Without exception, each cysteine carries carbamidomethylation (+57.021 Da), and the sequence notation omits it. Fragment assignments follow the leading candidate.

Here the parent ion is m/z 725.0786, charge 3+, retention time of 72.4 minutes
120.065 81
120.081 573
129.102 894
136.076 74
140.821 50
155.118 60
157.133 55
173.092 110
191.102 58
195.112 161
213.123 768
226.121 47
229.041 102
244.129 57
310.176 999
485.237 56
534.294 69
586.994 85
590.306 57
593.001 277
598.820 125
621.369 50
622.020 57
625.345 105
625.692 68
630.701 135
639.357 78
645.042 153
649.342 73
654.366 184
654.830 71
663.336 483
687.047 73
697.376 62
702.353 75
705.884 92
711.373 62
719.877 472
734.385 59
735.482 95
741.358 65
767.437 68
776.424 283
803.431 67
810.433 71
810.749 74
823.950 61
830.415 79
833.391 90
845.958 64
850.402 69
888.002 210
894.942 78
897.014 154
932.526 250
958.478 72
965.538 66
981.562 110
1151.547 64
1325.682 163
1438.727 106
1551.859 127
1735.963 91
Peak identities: 213.123 y(2), 310.176 y(3), 735.482 y(7), 965.538 y(17)^2+, 244.129 b(2), 534.294 b(9)^2+, 598.820 b(10)^2+, 1325.682 b(11), 663.336 b(11)^2+, 1438.727 b(12), 719.877 b(12)^2+, 1551.859 b(13), 776.424 b(13)^2+, 897.014 b(15)^2+, 932.526 b(16)^2+, 195.112 y(2)-H2O, 226.121 b(2)-H2O, 590.306 b(10)-NH3^2+, 654.830 b(11)-NH3^2+, 711.373 b(12)-NH3^2+, 888.002 b(15)-H2O^2+
Peptide call: KDIIRQPSEEEIIKLAPPP
Reliability: high, 99%
Close rivals: none close
PTMs: none
Molecular formula: C98H165N25O30
Backbone bonds with an ion: 9 of 18
Species: Homo sapiens

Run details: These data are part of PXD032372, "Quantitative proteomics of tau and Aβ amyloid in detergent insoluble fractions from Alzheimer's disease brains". The sample was taken from Homo sapiens. Proteins were subjected to digestion with Lys-N. Fragmentation was carried out by HCD, with Orbitrap Eclipse as the instrument.